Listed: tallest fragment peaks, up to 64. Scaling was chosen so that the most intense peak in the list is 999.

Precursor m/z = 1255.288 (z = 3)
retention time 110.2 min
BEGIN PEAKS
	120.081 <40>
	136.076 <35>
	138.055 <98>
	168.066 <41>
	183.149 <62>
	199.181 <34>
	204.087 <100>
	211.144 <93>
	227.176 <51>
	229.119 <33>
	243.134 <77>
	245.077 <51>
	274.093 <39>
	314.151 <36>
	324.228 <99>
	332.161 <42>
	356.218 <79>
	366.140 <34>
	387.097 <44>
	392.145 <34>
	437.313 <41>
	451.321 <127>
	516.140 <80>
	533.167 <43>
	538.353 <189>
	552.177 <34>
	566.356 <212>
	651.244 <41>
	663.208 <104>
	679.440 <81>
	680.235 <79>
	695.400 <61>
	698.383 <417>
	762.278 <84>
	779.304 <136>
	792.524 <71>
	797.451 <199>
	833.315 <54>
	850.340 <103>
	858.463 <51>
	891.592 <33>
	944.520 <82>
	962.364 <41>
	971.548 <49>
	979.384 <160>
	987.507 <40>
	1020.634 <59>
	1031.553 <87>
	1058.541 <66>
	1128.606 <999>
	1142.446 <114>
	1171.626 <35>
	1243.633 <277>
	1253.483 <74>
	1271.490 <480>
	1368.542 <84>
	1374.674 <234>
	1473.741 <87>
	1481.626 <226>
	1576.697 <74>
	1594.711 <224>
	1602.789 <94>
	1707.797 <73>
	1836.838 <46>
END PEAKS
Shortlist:
* QC[+57.0215]DEFVAEYEPLLLEILVEVMDPSFVC[+57.0215]SK[+304.2071] (prob. 0.99)
Modified residues: carbamidomethylation on C2, carbamidomethylation on C27 and a TMTpro tag on K29; Monoisotopic mass: 3762.8407 Da; Explained intensity: 88%; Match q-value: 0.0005; Organism: Rattus norvegicus; Precursor neutral mass: 3762.842 Da
Ion assignments: y1 +K[+304.2071] (451.321), y2 +S (538.353), y3 +C[+57.0215] (698.383), y4 +V (797.451), y5 +F (944.520), y6 +S (1031.553), y7 +P (1128.606), y8 +D (1243.633), y9 +M (1374.674), y10 +V (1473.741), y11 +E (1602.789), b4 (533.167), b5 +F (680.235), b6 +V (779.304), b7 +A (850.340), b8 +E (979.384), b9 +Y (1142.446), b10 +E (1271.490), b11 +P (1368.542), b12 +L (1481.626), b13 +L (1594.711), b14 +L (1707.797), b15 +E (1836.838), b3-NH3 (387.097), b4-NH3 (516.140), b5-NH3 (663.208), b6-NH3 (762.278), b7-NH3 (833.315), b8-NH3 (962.364), b10-H2O (1253.483), b13-H2O (1576.697), internal PL-CO (183.149), internal LL-CO (199.181), internal PL (211.144), internal LL (227.176), internal VE (229.119), internal LE (243.134), internal DE (245.077), internal PSF-H2O (314.151), internal PLL (324.228), internal PSF (332.161), internal LLE (356.218), internal DEF (392.145), internal PLLL (437.313), internal C[+57.0215]DEF (552.177), internal PLLLE (566.356), internal PLLLEI (679.440), immonium F (120.081), immonium Y (136.076)

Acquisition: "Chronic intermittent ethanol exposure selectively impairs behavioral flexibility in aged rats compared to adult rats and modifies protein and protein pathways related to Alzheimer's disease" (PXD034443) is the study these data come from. organism=Rattus norvegicus. Sample details: material: hippocampus; time: young adult (8 weeks old at start); tmt mix: ethanol gavage and water gavage rats; fraction: 2. The sample was digested using trypsin. MS used: Q Exactive HF.